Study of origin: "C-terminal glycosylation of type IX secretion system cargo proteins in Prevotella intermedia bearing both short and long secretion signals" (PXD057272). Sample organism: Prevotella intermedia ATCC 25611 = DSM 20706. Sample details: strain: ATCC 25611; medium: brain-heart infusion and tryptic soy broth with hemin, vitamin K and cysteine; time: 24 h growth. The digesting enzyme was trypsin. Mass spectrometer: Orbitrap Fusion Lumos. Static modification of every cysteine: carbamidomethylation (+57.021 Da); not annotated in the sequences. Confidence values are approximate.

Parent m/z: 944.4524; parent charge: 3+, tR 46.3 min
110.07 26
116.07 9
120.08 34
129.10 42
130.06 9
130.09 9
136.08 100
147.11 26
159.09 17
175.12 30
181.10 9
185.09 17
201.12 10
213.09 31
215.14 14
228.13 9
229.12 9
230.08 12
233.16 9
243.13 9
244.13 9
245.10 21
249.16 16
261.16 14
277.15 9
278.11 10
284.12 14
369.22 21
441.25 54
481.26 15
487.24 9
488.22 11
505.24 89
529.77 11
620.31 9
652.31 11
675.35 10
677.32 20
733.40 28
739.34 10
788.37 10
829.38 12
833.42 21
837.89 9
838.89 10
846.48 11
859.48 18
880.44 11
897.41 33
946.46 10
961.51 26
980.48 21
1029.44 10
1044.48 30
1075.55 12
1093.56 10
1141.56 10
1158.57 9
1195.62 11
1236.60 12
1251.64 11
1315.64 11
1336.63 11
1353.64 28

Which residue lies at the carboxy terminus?
It is lysine (K).

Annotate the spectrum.
ion	m/z
imm. F	120.08
y1-H2O	129.10
y1-NH3	130.09
imm. Y	136.08
y1	147.11
internal-LD-CO	201.12
internal-TL	215.14
internal-LD	229.12
internal-DN	230.08
y2-NH3	244.13
internal-PM[Oxidation]	245.10
internal-YL-CO	249.16
y2	261.16
internal-YL	277.15
internal-NY	278.11
y4-CH4SO	441.25
b8^2	481.26
y4-H2O	487.24
y4-NH3	488.22
y4	505.24
b9-NH3^2	529.77
y5	652.31
y6-CH4SO	675.35
b11^2	677.32
b6	733.40
y6	739.34
b14-NH3^2	829.38
y8-CH4SO	833.42
b14^2	837.89
b7	846.48
y8	897.41
b8	961.51
y9-CH4SO	980.48
y9	1044.48
b9	1075.55
y12-CH4SO	1251.64
y12	1315.64
b11	1353.64

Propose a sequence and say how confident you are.
* KRGYLDLDNYDYGTLFGTSFPM[Oxidation]NK: 99%

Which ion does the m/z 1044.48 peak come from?
The m/z 1044.48 peak is y9, meaning the last 9 residues (FGTSFPMNK), charge 1+.